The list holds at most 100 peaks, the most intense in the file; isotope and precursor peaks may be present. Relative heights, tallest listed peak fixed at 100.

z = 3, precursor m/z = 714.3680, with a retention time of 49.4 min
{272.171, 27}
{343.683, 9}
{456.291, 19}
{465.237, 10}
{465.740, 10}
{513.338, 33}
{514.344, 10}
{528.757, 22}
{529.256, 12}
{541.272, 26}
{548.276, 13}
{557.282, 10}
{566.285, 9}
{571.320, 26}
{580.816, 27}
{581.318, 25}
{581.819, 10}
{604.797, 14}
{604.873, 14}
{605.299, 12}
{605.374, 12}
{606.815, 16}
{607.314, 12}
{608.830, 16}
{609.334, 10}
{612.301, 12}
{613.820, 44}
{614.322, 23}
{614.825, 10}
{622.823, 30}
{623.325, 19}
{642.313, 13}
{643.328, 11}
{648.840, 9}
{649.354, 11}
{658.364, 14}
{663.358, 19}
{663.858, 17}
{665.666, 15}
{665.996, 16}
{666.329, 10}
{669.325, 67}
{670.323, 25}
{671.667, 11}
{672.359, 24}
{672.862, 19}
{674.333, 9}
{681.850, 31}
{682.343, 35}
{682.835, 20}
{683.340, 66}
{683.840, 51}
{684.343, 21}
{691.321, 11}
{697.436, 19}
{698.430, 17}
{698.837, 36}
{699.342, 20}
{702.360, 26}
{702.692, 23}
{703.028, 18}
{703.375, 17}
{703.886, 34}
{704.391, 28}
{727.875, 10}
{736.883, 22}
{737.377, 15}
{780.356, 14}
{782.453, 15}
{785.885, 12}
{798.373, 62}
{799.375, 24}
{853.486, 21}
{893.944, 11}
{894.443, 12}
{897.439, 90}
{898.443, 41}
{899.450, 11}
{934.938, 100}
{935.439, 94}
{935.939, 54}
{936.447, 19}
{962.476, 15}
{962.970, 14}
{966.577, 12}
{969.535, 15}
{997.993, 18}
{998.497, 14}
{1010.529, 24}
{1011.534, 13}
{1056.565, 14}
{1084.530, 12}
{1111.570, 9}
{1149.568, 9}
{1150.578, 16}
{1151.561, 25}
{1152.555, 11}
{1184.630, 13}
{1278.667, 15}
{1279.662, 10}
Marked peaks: 934.938 y18-17^2; 935.439 y18-17^2 13C; 897.439 y9; 669.325 y7; 798.373 y8; 935.939 y18-17^2 13C2; 613.820 b11-18^2; 898.443 y9 13C; 622.823 b11^2; 571.320 b5; 541.272 y5; 670.323 y7 13C; 799.375 y8 13C; 672.359 b12^2; 1010.529 y10; 614.322 b11-18^2 13C; 736.883 b13^2; 663.358 b12-18^2; 623.325 b11^2 13C; 672.862 b12^2 13C; 456.291 b4; 936.447 y18-17^2 13C3; 997.993 b19^2; 663.858 b12-18^2 13C; 606.815 y12^2; 962.476 b18^2; 962.970 b18^2 13C; 780.356 y8-18; 998.497 b19^2 13C; 1011.534 y10 13C; 894.443 b17^2 13C; 607.314 y12^2 13C; 785.885 y15^2; 612.301 y6; 893.944 b17^2; 899.450 y9 13C2; 727.875 b13-18^2; 557.282 b10-18^2; 465.740 b8^2 13C; 465.237 b8^2; 614.825 b11-18^2 13C2; 566.285 b10^2; 1111.570 y11
Best match: RVSIDKDN(deam)TTIVEGAGEHAK
Est. probability: 99%
Alternatives: none
Calculated mass: 2140.0760 Da
Bond coverage: 13 of 19

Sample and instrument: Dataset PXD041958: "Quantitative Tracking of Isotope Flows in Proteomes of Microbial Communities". Protease for the digest: trypsin. Precursors were fragmented using CID; instrument: LTQ Orbitrap Velos.